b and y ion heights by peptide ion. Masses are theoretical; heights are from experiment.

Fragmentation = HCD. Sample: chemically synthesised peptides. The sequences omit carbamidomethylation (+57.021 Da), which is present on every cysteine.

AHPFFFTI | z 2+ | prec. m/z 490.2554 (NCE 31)
- 132.102 | 43 [y1]
- 209.103 | 87 [b2]
- 233.150 | 75 [y2]
- 300.650 | 2 [b5^2]
- 424.708 | 5 [b7^2]
- 453.224 | 45 [b4]
- 600.293 | 100 [b5]
- 747.361 | 59 [b6]
- 848.409 | 8 [b7]

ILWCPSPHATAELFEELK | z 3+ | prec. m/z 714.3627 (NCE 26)
- 147.113 | 3 [y1]
- 227.175 | 28 [b2]
- 260.197 | 4 [y2]
- 389.239 | 1 [y3]
- 413.255 | 6 [b3]
- 573.285 | 6 [b4]
- 644.333 | 4 [y11^2]
- 665.350 | 1 [y5]
- 692.859 | 14 [y12^2]
- 736.375 | 4 [y13^2]
- 778.435 | 2 [y6]
- 784.901 | 92 [y14^2]
- 864.917 | 50 [y15^2]
- 907.477 | 4 [y7]
- 957.956 | 100 [y16^2]
- 978.514 | 4 [y8]
- 1014.498 | 18 [y17^2]
- 1079.562 | 5 [y9]
- 1150.599 | 4 [y10]
- 1384.711 | 3 [y12]
- 1568.796 | 5 [y14]

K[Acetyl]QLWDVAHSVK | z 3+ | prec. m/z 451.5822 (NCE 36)
- 147.113 | 44 [y1]
- 235.640 | 14 [y4^2]
- 246.181 | 9 [y2]
- 271.158 | 7 [y5^2]
- 299.171 | 100 [b2]
- 299.671 | 1 [b4^2]
- 320.692 | 6 [y6^2]
- 333.213 | 51 [y3]
- 378.206 | 2 [y7^2]
- 412.255 | 49 [b3]
- 470.272 | 49 [y4]
- 510.767 | 1 [b8^2]
- 541.309 | 62 [y5]
- 598.335 | 6 [b4]
- 640.378 | 29 [y6]
- 713.362 | 16 [b5]
- 755.405 | 52 [y7]
- 812.430 | 1 [b6]
- 883.467 | 1 [b7]
- 941.484 | 21 [y8]

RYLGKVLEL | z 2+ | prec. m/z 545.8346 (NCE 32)
- 132.102 | 18 [y1]
- 261.145 | 21 [y2]
- 309.690 | 5 [b5^2]
- 320.172 | 3 [b2]
- 359.224 | 31 [b6^2]
- 374.229 | 8 [y3]
- 415.766 | 51 [b7^2]
- 433.256 | 20 [b3]
- 480.287 | 43 [b8^2]
- 490.277 | 34 [b4]
- 618.372 | 92 [b5]
- 658.413 | 3 [y6]
- 717.441 | 100 [b6]
- 830.525 | 75 [b7]
- 959.567 | 11 [b8]

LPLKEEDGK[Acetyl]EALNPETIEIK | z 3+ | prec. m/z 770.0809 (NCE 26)
- 147.113 | 3 [y1]
- 211.144 | 7 [b2]
- 260.197 | 7 [y2]
- 324.228 | 2 [b3]
- 389.239 | 5 [y3]
- 415.237 | 24 [y7^2]
- 452.323 | 2 [b4]
- 472.258 | 9 [y8^2]
- 502.324 | 4 [y4]
- 526.785 | 12 [b9^2]
- 591.306 | 35 [b10^2]
- 603.371 | 7 [y5]
- 626.825 | 50 [b11^2]
- 683.367 | 17 [b12^2]
- 710.408 | 6 [b6]
- 732.414 | 6 [y6]
- 740.388 | 23 [b13^2]
- 825.435 | 8 [b7]
- 829.467 | 100 [y7]
- 943.509 | 61 [y8]
- 1049.549 | 3 [y18^2]
- 1052.562 | 11 [b9]
- 1056.594 | 24 [y9]
- 1081.565 | 2 [b19^2]
- 1098.076 | 2 [y19^2]
- 1127.631 | 16 [y10]
- 1181.605 | 9 [b10]
- 1252.642 | 15 [b11]
- 1256.673 | 8 [y11]
- 1365.726 | 7 [b12]
- 1479.769 | 6 [b13]

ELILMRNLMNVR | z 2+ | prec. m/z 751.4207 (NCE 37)
- 175.119 | 73 [y1]
- 243.134 | 100 [b2]
- 274.187 | 9 [y2]
- 356.218 | 36 [b3]
- 388.230 | 9 [y3]
- 469.302 | 9 [b4]
- 517.273 | 5 [y8^2]
- 519.271 | 14 [y4]
- 573.815 | 9 [y9^2]
- 630.357 | 9 [y10^2]
- 632.355 | 14 [y5]
- 686.899 | 32 [y11^2]
- 746.398 | 41 [y6]
- 756.444 | 9 [b6]
- 870.487 | 14 [b7]
- 983.571 | 9 [b8]
- 1114.611 | 14 [b9]
- 1228.654 | 27 [b10]
- 1327.723 | 5 [b11]

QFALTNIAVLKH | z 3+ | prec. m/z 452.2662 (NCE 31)
- 156.077 | 100 [y1]
- 248.666 | 5 [y4^2]
- 276.134 | 6 [b2]
- 284.172 | 14 [y2]
- 340.726 | 3 [y6^2]
- 347.171 | 7 [b3]
- 397.256 | 20 [y3]
- 397.748 | 7 [y7^2]
- 448.272 | 28 [y8^2]
- 460.255 | 5 [b4]
- 496.324 | 35 [y4]
- 504.814 | 14 [y9^2]
- 540.332 | 10 [y10^2]
- 567.361 | 61 [y5]
- 675.346 | 9 [b6]
- 680.445 | 11 [y6]
- 794.488 | 7 [y7]
- 895.536 | 5 [y8]

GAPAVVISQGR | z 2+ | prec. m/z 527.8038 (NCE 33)
- 129.066 | 3 [b2]
- 175.119 | 4 [y1]
- 226.119 | 16 [b3]
- 232.140 | 5 [y2]
- 297.156 | 24 [b4]
- 360.199 | 8 [y3]
- 396.224 | 18 [b5]
- 447.231 | 43 [y4]
- 463.775 | 56 [y9^2]
- 495.293 | 6 [b6]
- 560.315 | 71 [y5]
- 659.383 | 100 [y6]
- 758.452 | 56 [y7]
- 829.489 | 27 [y8]
- 926.542 | 7 [y9]

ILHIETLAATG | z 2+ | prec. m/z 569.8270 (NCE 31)
- 177.087 | 100 [y2]
- 227.175 | 3 [b2]
- 248.124 | 9 [y3]
- 354.208 | 1 [b6^2]
- 364.234 | 30 [b3]
- 410.750 | 6 [b7^2]
- 446.269 | 13 [b8^2]
- 477.318 | 13 [b4]
- 481.787 | 5 [b9^2]
- 532.311 | 9 [b10^2]
- 606.361 | 13 [b5]
- 707.409 | 32 [b6]
- 820.493 | 29 [b7]
- 891.530 | 77 [b8]
- 962.567 | 49 [b9]